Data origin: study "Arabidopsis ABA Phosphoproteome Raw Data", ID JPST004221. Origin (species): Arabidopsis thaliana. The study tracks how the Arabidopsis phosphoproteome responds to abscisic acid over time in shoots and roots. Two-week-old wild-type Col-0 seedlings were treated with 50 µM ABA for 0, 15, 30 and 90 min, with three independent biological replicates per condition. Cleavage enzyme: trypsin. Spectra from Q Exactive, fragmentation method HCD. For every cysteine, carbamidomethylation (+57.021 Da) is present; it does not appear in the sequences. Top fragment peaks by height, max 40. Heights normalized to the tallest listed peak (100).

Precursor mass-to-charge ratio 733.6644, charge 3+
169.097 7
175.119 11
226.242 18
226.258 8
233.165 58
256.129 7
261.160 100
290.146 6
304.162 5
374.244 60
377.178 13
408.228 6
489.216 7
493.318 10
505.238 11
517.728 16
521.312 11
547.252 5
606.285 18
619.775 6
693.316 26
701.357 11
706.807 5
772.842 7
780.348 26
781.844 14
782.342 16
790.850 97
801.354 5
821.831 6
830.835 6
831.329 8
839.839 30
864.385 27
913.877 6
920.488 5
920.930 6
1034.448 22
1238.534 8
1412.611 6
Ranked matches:
#1 LFLFPASSGFGS[Phospho]QSSTQSDR [98%]
Mods: phosphorylation on S12 | Molecular formula: C93H140N25O35P | Monoisotopic mass: 2197.9681 Da | Cleavages seen: 11 of 19 | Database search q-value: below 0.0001 | Precursor neutral mass: 2197.971 Da | Order not fixed by the main ion series: L1-F2, P5-G9, F10-Q13
Annotation: 169.10 int(PA), 175.12 y1, 233.17 a2, 256.13 int(PAS), 261.16 b2, 290.15 y2, 374.24 b3, 377.18 y3, 408.23 int(FLF), 489.22 y9-H3PO4++, 493.32 a4, 505.24 y4, 517.73 y10-H3PO4++, 521.31 b4, 547.25 int(PASSGF), 606.29 y5, 619.78 y12-H3PO4++, 693.32 y6, 706.81 y14-H3PO4++, 780.35 y7, 790.85 y16-H3PO4++, 830.84 y16-H2O++, 831.33 y16-NH3++, 839.84 y16++, 864.39 y17-H3PO4++, 920.49 b9, 920.93 y18-H3PO4++, 1034.45 y10-H3PO4, 1238.53 y12-H3PO4, 1412.61 y14-H3PO4